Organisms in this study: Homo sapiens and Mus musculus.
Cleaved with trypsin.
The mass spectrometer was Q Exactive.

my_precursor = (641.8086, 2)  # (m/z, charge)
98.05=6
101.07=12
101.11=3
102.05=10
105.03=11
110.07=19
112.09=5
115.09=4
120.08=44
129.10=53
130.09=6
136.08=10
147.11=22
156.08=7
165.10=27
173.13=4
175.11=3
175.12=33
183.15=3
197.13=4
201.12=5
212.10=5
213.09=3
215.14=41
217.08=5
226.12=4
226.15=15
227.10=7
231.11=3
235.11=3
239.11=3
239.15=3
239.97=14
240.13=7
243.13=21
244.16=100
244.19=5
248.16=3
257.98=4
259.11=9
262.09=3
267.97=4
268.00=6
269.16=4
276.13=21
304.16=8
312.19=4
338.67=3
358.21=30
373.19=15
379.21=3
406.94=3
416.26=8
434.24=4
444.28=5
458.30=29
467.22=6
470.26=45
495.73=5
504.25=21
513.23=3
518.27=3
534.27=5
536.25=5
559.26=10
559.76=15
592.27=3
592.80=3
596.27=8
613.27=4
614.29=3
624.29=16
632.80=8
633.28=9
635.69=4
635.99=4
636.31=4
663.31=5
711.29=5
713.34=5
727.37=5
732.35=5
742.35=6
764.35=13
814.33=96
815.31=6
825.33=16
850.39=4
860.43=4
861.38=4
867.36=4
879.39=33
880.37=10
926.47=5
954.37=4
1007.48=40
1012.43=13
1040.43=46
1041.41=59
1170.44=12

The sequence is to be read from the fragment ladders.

Given a precursor m/z of 641.8086 and a charge of 2+, the neutral mass equals 1281.603 Da.

y series, read from the C-terminus, starting from water plus a proton (19.018):
y1 175.12: +156.10 = R
y2 304.16: +129.04 = E
y4 534.27: +230.11 = a gap that could be E + T, or M + V
y5 663.31: +129.04 = E
y6 764.35: +101.04 = T
y7 879.39: +115.04 = D
y8 1007.48: +128.09 = K
Beyond the last y ion, up to the whole peptide (MH+): 275.13 = a gap that could be F + Q, or K + M(+15.99)

The b series is read from the N-terminus and starts from a proton (1.007):
b2 276.13: +275.12 = a gap that could be F + Q, or K + M(+15.99)
b ion 880.37: +604.24 = a stretch that the mass alone does not identify
(MH+ - H2O) less the final b ion: 384.23 = a stretch that the mass alone does not identify

Between the cleavages of b 880.37 and y 534.27, by the precursor mass: 131.02 = M
Between the cleavages of b 880.37 and y 304.16, by the precursor mass: 99.09 = V

These singly charged ions give only part of the sequence: (275.12 Da)KDTEMVER.

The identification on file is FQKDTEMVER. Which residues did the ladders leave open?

275.12 = FQ (calculated 275.127)
The peptide's calculated mass is 1281.602 Da.

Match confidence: 0.99
Fragment annotation: immonium Q 101.07 | immonium K 101.11 | immonium E 102.05 | immonium R-NH3 112.09 | immonium F 120.08 | y(1) 175.12 | b(2)-NH3 259.11 | b(2) 276.13 | y(2) 304.16 | y(8)-NH3²⁺ 495.73 | y(8)²⁺ 504.25 | y(4) 534.27 | y(9)-H2O²⁺ 559.26 | y(9)-NH3²⁺ 559.76 | precursor-H2O²⁺ 632.80 | y(5) 663.31 | y(6) 764.35 | y(7)-H2O 861.38 | y(7) 879.39 | b(7) 880.37 | y(8) 1007.48
Likely also present: LESENDEYER (2+), giving b(2) 243.13 | y(3) 467.22 | y(4) 596.27 | y(6) 825.33 | y(7) 954.37 | y(8) 1041.41